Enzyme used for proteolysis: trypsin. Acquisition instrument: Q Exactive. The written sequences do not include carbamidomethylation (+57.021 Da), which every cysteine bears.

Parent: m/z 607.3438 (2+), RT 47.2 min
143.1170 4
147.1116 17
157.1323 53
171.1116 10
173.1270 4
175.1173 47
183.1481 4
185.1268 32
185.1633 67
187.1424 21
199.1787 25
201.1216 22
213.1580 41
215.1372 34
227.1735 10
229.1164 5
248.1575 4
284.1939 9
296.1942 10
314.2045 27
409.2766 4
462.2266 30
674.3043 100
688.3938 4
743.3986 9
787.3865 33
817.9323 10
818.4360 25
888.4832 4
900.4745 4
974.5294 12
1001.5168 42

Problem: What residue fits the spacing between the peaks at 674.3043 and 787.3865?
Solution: The gap comes to 113.0822. The residue that fits is leucine or isoleucine (L/I), residue mass 113.0841.

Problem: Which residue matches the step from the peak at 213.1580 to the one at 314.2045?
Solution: The difference is 101.0465, which corresponds to threonine (T), residue mass 101.0477.

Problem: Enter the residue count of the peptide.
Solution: A total of 11 residues.

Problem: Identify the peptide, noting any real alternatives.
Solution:
- IVTLLPDTGER | 99%

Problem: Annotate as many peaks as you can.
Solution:
175.1173 → y1 +R
462.2266 → y4 +TGE
674.3043 → y6 +PD
787.3865 → y7 +L
900.4745 → y8 +L
1001.5168 → y9 +T
213.1580 → b2 +IV
314.2045 → b3 +T
296.1942 → b3-H2O
409.2766 → b4-H2O
185.1633 → a2
173.1270 → internal-VT-CO
187.1424 → internal-TL-CO
199.1787 → internal-LL-CO
201.1216 → internal-VT
215.1372 → internal-TL
227.1735 → internal-LL

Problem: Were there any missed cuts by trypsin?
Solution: The peptide contains none.

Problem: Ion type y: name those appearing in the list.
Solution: y1, y4, y6, y7, y8 and y9.